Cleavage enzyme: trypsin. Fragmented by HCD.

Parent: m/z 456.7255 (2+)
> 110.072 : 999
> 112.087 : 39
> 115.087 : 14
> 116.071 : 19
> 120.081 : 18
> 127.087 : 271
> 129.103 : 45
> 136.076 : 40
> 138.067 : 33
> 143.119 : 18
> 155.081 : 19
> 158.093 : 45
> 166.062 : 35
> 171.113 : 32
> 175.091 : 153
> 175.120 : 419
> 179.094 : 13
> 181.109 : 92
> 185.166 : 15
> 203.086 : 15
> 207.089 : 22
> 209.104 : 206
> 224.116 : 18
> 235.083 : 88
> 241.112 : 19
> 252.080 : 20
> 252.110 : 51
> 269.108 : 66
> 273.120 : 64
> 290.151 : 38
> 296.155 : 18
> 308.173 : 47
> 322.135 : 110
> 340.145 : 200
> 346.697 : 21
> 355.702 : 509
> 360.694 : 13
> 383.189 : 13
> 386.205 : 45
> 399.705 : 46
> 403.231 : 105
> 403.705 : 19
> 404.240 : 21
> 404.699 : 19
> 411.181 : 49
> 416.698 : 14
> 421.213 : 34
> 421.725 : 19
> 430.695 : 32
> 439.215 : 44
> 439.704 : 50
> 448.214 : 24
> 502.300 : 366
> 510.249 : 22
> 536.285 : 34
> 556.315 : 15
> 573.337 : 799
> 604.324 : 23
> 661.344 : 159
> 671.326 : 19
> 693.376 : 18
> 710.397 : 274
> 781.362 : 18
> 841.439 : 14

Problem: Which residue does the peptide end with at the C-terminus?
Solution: Arginine, i.e. R.

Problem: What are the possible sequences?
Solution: NHGRASDR (firm)

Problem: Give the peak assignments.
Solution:
imm. H: 110.072
imm. R-NH3: 112.087
y1-NH3: 158.093
y1: 175.120
a2: 224.116
b2-NH3: 235.083
b2: 252.110
y2-NH3: 273.120
y2: 290.151
y7(2+): 399.705
y4: 448.214
y5: 604.324
y6: 661.344
y7-NH3: 781.362

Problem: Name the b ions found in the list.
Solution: b2.

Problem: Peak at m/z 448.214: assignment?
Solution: The ion y4 gives the peak at m/z 448.214; it corresponds to the last 4 residues (ASDR), charge 1+.

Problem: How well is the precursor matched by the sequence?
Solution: Using the theoretical m/z of 456.7234, one obtains an error of +4.7 ppm.

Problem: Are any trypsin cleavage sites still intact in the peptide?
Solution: Total missed: 1 (after R4).